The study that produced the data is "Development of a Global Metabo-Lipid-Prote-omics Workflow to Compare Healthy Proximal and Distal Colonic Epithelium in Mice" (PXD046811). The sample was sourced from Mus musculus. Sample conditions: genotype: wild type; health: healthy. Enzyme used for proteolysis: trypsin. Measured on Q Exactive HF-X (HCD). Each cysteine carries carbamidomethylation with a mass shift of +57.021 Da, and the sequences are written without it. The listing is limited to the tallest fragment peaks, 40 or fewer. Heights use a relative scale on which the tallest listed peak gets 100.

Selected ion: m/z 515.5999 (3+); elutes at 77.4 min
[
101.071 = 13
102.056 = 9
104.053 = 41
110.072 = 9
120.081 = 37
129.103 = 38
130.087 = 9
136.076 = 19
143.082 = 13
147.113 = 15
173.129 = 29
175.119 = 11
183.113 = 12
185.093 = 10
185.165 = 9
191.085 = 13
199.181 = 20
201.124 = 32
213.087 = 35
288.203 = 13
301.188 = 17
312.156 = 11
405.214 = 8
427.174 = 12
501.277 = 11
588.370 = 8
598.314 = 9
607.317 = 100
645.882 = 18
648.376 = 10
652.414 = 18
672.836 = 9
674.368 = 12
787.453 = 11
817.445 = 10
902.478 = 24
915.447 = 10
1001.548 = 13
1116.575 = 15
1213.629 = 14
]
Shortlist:
  ISMPDVDLNMKGPK (firm, 99%)
Modifications: none
Monoisotopic mass: 1543.7738 Da
Mass error: +2.6 ppm
Intensity explained: 65%
Protein: AHNAK nucleoprotein (Ahnak, E9Q616)
Position in protein: 1194-1207
Measured neutral mass: 1543.778 Da
Residues whose order the peaks leave open: I1-S2, N9-K11, G12-P13
Peak assignments: 104.05 (immonium M), 129.10 (y1-H2O), 130.09 (y1-NH3), 147.11 (y1), 173.13 (a2), 183.11 (b2-H2O), 185.09 (PD-CO internal), 201.12 (b2), 213.09 (PD internal), 301.19 (y3), 312.16 (PDV internal), 405.21 (y11+++), 501.28 (y9++), 598.31 (y11-H2O++), 607.32 (y11++), 672.84 (y12++), 674.37 (y6), 787.45 (y7), 902.48 (y8), 1001.55 (y9), 1116.58 (y10), 1213.63 (y11)